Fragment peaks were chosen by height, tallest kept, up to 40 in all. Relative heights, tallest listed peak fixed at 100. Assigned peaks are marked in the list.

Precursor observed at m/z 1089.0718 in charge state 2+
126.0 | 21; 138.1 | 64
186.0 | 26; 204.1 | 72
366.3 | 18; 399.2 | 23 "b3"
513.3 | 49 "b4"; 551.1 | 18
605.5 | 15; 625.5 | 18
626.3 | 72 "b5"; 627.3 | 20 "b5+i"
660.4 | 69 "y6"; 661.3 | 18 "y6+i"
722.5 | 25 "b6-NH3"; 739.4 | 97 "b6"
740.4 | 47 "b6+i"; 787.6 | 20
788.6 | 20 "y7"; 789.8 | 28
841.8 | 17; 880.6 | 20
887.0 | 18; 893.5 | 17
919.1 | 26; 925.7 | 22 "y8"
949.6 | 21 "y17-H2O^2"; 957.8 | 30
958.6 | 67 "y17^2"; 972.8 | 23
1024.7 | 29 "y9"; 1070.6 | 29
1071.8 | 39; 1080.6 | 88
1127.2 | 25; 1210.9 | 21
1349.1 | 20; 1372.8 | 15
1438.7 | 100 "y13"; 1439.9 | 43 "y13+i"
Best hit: FNHNLLPSETVHKPELSSK (prob. 0.99)
Modified residues: none; Formula: C97H153N27O30; Share of listed intensity explained: 51%; Cleavages seen: 9 of 18; Order not shown by the fragments: F1-N2, P7-T10, P14-K19

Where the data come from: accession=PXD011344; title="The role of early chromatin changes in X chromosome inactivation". The sample was taken from Mus musculus. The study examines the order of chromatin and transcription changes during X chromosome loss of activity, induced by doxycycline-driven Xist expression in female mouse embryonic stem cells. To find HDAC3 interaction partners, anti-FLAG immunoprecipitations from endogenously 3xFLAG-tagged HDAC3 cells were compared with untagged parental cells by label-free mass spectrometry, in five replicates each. Conditions of this sample: strain: TX1072 female embryonic stem cell line or derived clone; material: embryonic stem cell nuclear extract; extract: anti-FLAG immunoprecipitation, on-bead digest. Enzymatic digestion was performed using trypsin. MS2 spectra: HCD, acquired on Orbitrap Fusion. Fragment m/z values are accurate only to about 0.5.